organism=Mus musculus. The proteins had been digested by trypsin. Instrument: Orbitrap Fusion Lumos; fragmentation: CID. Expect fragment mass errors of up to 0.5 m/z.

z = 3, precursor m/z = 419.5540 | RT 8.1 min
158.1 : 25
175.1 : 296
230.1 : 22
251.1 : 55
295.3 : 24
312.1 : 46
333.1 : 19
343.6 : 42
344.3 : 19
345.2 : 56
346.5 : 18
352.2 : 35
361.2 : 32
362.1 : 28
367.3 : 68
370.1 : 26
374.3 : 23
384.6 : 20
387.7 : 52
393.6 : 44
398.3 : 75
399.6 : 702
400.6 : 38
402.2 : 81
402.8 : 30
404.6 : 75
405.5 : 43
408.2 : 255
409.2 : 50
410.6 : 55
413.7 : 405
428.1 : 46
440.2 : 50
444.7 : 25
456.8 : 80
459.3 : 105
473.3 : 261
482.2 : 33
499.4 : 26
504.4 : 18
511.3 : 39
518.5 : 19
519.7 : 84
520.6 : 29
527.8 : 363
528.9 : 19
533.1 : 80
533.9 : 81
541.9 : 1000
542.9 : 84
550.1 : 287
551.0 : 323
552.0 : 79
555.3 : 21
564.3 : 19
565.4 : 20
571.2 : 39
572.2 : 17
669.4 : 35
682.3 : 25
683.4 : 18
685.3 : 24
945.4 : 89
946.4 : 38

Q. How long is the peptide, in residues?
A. Length: 8 residues.

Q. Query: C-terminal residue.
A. R (arginine).

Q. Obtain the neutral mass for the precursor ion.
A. Evaluating 3 × (m/z − 1.00728) gives 1255.640 Da.

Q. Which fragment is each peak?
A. b7 2+ 541.9, parent-H2O 3+ 413.7, y1 175.1, b6 2+ or a2 473.3, b6 945.4, b7-H2O 2+ or b7-NH3 2+ 533.1, y7 2+ 456.8, b1 345.2, y3 440.2, y2 312.1, y4 571.2, b6 isotope 946.4, y1-NH3 158.1, y5 685.3, b3-NH3 555.3

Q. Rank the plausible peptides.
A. {"(tmt)-DRANMQHR": 0.99}

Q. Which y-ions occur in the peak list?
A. y1, y2, y3, y4, y5 and y7.